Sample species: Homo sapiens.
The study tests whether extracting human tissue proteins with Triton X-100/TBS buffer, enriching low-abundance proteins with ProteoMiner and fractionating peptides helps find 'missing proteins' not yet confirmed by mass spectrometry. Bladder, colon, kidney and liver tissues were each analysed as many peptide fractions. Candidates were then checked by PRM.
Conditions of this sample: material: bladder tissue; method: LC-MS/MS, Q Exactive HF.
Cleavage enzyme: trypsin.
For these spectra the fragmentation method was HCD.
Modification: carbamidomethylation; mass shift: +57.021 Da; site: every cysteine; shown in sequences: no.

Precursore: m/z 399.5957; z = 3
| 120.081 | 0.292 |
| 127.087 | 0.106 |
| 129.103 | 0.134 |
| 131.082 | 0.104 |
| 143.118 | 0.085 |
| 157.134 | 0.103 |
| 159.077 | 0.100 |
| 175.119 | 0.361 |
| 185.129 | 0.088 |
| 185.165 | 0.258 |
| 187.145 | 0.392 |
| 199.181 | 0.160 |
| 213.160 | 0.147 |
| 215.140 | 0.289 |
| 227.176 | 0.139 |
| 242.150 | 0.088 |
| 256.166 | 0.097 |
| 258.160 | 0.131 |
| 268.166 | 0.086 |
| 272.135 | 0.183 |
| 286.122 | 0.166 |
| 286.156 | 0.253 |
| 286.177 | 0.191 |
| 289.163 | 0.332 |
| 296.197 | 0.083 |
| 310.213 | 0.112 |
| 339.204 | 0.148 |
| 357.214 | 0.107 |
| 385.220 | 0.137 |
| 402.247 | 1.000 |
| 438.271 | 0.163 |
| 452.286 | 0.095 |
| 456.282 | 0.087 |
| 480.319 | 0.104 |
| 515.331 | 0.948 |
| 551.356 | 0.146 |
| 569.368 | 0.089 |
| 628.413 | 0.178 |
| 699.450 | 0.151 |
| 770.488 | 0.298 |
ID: VLTLAALLLNR [99%]
Mods: none
Formula: C55H101N15O14
Calculated mass: 1195.7652 Da
Intensity explained: 75%
Cleavages seen: 8 of 10
From protein: Protein fem-1 homolog B (FEM1B, Q9UK73)
Annotated peaks: y1 = 175.119; y2 = 289.163; y3 = 402.247; y4 = 515.331; y5 = 628.413; y6 = 699.450; y7 = 770.488; b2 = 213.160; b6 = 569.368; y2-NH3 = 272.135; y3-NH3 = 385.220; b3-H2O = 296.197; b5-H2O = 480.319; b6-H2O = 551.356; a2 = 185.165; LA-CO internal = 157.134; LA internal = 185.129; LT-CO internal = 187.145; LL-CO internal = 199.181; LT internal = 215.140; LL internal = 227.176; LAA internal = 256.166; TLA-H2O internal = 268.166; TLA internal = 286.177; TLAA internal = 357.214